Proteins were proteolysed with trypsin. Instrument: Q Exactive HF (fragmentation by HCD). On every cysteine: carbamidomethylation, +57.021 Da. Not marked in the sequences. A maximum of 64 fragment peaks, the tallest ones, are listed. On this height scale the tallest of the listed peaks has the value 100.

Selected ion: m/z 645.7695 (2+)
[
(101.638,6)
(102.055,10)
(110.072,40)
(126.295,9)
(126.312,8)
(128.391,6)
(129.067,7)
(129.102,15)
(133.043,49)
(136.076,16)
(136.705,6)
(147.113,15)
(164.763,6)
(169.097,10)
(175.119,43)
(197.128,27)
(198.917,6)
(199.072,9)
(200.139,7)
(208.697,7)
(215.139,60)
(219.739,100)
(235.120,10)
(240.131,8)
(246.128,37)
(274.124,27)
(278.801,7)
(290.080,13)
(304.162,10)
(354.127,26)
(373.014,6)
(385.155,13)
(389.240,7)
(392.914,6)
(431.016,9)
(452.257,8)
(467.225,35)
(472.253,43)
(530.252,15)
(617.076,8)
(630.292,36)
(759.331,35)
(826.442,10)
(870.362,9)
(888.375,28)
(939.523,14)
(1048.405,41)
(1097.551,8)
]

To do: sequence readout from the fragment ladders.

The precursor ion at m/z 645.7695 carries charge 2+, so its neutral mass is 1289.524 Da.

y ladder from the C-terminus, baseline water + proton = 19.018:
y1 175.119: +156.101 = R
y2 304.162: +129.043 = E
y3 467.225: +163.063 = Y
y4 630.292: +163.067 = Y
y5 759.331: +129.039 = E
y6 888.375: +129.044 = E
y7 1048.405: +160.030 = C(+57.02)
From the final y ion to the whole peptide (MH+): 242.13 = a gap (could be E + L/I, or K + N, in either order)

The steps fix [242.13 Da]CEEYYER, where a mass stands for residues that they leave open.

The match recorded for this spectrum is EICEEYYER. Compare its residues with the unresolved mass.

242.13 = EI (calculated 242.127)
The whole peptide comes to 1289.523 Da, against 1289.524 measured.

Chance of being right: 0.99
Ion assignments:
- a_1, 102.06
- imm. C(cam), 133.04
- imm. Y, 136.08
- y_1, 175.12
- a_2, 215.14
- y_2, 304.16
- b_3-18, 385.16
- y_3, 467.23
- y_4, 630.29
- y_5, 759.33
- y_6-18, 870.36
- y_6, 888.38
- y_7, 1048.41